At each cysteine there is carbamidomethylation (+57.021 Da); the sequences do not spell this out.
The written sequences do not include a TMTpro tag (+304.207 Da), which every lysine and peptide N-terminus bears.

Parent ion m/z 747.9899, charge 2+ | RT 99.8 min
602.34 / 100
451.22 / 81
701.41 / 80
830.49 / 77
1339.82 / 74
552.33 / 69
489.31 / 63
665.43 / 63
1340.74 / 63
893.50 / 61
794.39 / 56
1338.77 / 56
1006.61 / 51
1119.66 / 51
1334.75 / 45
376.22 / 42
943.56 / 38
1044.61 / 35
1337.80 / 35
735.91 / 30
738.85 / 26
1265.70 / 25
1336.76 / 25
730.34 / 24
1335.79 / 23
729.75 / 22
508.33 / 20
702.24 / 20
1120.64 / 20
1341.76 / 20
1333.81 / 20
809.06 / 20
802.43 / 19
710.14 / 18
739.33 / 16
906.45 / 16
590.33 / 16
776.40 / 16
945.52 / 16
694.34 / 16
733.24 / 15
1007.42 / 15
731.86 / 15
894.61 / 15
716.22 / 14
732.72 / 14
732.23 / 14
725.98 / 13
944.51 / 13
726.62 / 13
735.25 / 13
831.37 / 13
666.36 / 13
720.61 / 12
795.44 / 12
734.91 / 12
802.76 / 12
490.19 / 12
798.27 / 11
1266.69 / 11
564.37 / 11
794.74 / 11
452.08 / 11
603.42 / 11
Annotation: y1 451.22, y2 552.33, y3 665.43, y4 794.39, y5 893.50, y6 1006.61, y7 1119.66, b1 376.22, b2 489.31, b3 602.34, b4 701.41, b5 830.49, b6 943.56, b7 1044.61, y4-H2O 776.40, precursor-H2O^2+ 738.85, y1 M+1 452.08, b2 M+1 490.19, b3 M+1 603.42, y3 M+1 666.36, b4 M+1 702.24, b5 M+1 831.37, y5 M+1 894.61, b6 M+1 944.51, y6 M+1 1007.42, y7 M+1 1120.64
Possible identities:
* ALLVELTK (prob. 0.99)
Modified residues: only the fixed ones
Elemental formula: C57[13C]14H125N11[15N]4O18
Calculated monoisotopic mass: 1493.9678 Da
Share of listed intensity explained: 56%
Bonds covered: 7 of 7
Taxon: Homo sapiens
Observed mass: 1493.965 Da
Residues whose order the peaks leave open: none

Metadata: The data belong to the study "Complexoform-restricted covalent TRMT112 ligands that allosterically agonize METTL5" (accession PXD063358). The sample was sourced from Homo sapiens. Conditions of this sample: strain: Ramos; material: cells; extract: streptavidin enrichment of probe-labelled proteins (protein-directed ABPP); method: TMT multiplex, MS3, Orbitrap; multiplexed conditions: DMSO or competitors FWG-1A, FWG-1B, FWG-2A, FWG-2B (50 µM, 3 h) followed by alkyne probes FWG-3A, FWG-3B, FWG-4A, FWG-4B (10 µM, 1 h); fraction: 09. The enzyme used for digestion was trypsin. Fragmentation was done with CID. Fragment tolerance: 0.5 m/z.